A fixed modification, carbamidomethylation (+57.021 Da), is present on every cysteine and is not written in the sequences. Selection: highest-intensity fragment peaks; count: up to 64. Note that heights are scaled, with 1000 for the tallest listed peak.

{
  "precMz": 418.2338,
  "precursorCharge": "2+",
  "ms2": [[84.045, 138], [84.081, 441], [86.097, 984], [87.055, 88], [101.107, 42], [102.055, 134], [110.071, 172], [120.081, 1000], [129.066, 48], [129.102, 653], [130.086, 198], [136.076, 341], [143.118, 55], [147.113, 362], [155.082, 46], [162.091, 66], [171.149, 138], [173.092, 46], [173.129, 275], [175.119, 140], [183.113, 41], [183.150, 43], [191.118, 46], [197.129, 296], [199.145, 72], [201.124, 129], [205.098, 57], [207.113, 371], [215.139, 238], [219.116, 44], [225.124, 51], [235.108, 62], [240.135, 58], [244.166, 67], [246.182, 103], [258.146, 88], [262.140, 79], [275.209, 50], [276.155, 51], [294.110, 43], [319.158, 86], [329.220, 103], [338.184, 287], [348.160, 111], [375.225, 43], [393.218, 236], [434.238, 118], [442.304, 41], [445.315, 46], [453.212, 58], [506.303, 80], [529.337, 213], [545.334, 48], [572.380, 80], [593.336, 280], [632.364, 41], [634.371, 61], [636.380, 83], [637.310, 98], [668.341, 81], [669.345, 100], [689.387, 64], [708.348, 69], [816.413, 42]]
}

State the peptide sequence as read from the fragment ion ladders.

The 2+ precursor at m/z 418.2338 corresponds to a neutral mass of 834.453 Da.

y-ion series, C-terminus onward, starting at 19.018 (water plus a proton):
y1 147.113: +128.095 = K
y2 246.182: +99.069 = V
y3 393.218: +147.036 = M(+15.99)
y4 506.303: +113.085 = L/I
y5 593.336: +87.033 = S
Last y ion to MH+: 242.12 = a gap that fits E + L/I, or K + N (order open)

The steps fix [242.12]SLM[Oxidation]VK, where a mass stands for residues that they leave open. Leu and Ile weigh the same, so both are written L.

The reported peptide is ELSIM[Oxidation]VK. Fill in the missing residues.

EL weighs 242.127, for the gap of 242.12.
Total: 834.452 Da calculated, 834.453 Da from the precursor.

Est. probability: 0.99
Peak assignments: 86.10 -> imm(L/I); 129.10 -> y1-H2O; 84.08 -> imm(K-NH3); 147.11 -> y1; 593.34 -> y5; 215.14 -> a2; 393.22 -> y3; 529.34 -> y5-CH4SO; 130.09 -> y1-NH3; 84.05 -> imm(E-H2O); 102.06 -> a1; 348.16 -> SIM[Oxidation] internal; 246.18 -> y2; 329.22 -> y3-CH4SO; 506.30 -> y4; 689.39 -> y6-NH3; 225.12 -> b2-H2O; 101.11 -> imm(K); 442.30 -> y4-CH4SO